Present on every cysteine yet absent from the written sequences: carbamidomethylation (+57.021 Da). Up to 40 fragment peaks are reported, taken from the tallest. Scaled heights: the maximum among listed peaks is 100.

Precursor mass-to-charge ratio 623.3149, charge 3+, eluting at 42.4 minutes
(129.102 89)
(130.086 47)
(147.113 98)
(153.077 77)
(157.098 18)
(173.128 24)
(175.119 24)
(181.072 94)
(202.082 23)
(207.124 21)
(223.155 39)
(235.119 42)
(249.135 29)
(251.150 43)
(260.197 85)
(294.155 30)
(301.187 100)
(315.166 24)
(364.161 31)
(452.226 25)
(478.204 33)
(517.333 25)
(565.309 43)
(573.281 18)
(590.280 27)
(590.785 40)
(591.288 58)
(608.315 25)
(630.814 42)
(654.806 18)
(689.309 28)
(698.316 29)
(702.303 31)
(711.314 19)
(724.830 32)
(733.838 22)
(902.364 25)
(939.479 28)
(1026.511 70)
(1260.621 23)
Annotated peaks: y(1) +K = 147.113; y(2) +L = 260.197; y(5) +SAV = 517.333; y(9) = 939.479; y(10) +S = 1026.511; y(12) +PH = 1260.621; y(12) 2+ = 630.814; b(1) +[Carbamyl]-H = 181.072; b(2) +L = 294.155; b(5) +SNL = 608.315; y(1)-H2O = 129.102; y(1)-NH3 = 130.086; y(11)-H2O 2+ = 573.281; b(4)-NH3 = 478.204; b(5)-NH3 = 591.288; b(13)-NH3 2+ = 711.314; a(1) = 153.077; int. SN = 202.082; int. PH-CO = 207.124; int. PH = 235.119; int. LSN = 315.166
Sequence: [Carbamyl]-HLSNLPHSGYSDSAVLK
Estimated confidence: 99%
Molecular formula: C81H126N24O27
Protein match: Matrin-3 (MATR3, P43243)
Position in protein: 499-515
Organism: Homo sapiens
Stretches of unproven order: S3-L5, P6-H7, G9-D12, S13-V15

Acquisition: Sampled organism(s): Homo sapiens. Sample conditions: clinical group: histologically normal; time: adult; material: CD4+ T cells; extract: basic reversed-phase peptide fractionation; method: basic reversed-phase fractionation, LTQ Orbitrap Elite; fraction: 07. Fragmentation method: HCD.